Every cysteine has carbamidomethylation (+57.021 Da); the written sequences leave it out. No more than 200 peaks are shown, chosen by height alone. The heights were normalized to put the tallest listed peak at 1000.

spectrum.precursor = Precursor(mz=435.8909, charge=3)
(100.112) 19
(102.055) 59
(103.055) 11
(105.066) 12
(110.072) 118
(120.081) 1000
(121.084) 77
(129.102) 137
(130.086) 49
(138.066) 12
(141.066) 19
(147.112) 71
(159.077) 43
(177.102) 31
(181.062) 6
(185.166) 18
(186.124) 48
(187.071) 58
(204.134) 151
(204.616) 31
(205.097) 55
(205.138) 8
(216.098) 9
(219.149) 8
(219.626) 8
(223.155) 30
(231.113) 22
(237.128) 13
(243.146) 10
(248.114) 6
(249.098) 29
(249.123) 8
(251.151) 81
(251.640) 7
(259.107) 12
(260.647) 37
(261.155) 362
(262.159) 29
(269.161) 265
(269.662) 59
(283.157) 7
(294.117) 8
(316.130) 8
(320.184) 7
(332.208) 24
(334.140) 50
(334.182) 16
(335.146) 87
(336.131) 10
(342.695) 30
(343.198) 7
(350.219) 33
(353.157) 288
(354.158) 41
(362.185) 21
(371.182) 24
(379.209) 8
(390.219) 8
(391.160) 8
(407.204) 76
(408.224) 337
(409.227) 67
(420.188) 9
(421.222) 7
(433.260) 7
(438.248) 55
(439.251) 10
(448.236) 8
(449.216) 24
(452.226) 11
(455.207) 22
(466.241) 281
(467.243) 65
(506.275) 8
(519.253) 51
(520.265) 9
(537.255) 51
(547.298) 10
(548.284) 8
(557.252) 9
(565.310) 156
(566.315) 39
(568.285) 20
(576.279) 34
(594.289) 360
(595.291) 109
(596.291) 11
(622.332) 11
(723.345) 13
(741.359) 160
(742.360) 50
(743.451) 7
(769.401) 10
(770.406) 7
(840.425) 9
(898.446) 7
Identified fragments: 102.06: Imm-E; 110.07: Imm-H; 120.08: Imm-F; 121.08: Imm-F isotope; 129.10: y1-H2O; 130.09: y1-NH3; 147.11: y1; 159.08: int GE-CO; 177.10: int FG-CO; 186.12: y2-H2O; 187.07: int GE; 204.13: y2; 204.62: y4^2+; 205.10: int FG; 205.14: y2 isotope; 216.10: b2; 223.16: int HL-CO; 243.15: y3-H2O; 251.15: int HL; 261.16: y3; 262.16: y3 isotope; 283.16: b5^2+; 316.13: int FGE-H2O; 334.14: int FGE; 335.15: b3-H2O; 336.13: b3-NH3; 350.22: int HLV; 353.16: b3; 354.16: b3 isotope; 371.18: y7^2+; 379.21: int QHL; 391.16: int GEFG; 408.22: y4; 409.23: y4 isotope; 438.25: a4; 439.25: a4 isotope; 449.22: b4-NH3; 466.24: b4; 467.24: b4 isotope; 519.25: y5-H2O; 547.30: b5-H2O; 548.28: b5-NH3; 565.31: b5; 566.32: b5 isotope; 576.28: y6-H2O; 594.29: y6; 595.29: y6 isotope; 596.29: y6 2nd isotope; 723.35: y7-H2O; 741.36: y7; 742.36: y7 isotope; 769.40: b7; 770.41: b7 isotope; 840.43: y8; 898.45: b8
Interpretation: SQHLVFGEFGGK, probability 0.99
Modifications: none; Error: -0.4 ppm; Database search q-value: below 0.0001; Protein match: Phosphoserine aminotransferase (serC, Q0RUF0); Taxon: Frankia alni; Stretches of unproven order: S1-Q2

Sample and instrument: The origin of the sample is Frankia alni ACN14a. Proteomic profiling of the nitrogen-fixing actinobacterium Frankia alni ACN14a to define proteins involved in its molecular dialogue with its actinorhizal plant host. Digest: trypsin. Instrument for these spectra: Q Exactive.